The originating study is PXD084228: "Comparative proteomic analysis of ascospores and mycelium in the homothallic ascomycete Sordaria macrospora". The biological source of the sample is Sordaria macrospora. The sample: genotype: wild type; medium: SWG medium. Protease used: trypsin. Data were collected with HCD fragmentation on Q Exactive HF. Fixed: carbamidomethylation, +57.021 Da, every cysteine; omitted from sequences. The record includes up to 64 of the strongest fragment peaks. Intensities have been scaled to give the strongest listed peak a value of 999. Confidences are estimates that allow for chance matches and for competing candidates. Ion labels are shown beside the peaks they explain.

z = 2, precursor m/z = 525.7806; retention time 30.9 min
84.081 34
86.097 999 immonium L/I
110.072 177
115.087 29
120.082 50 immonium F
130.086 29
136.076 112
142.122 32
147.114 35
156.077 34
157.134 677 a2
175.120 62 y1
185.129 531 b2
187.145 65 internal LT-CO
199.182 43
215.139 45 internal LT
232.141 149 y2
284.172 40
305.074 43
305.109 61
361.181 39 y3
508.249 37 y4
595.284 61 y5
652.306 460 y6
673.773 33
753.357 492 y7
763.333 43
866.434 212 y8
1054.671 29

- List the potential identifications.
  1. ALLTGSFEGR | probable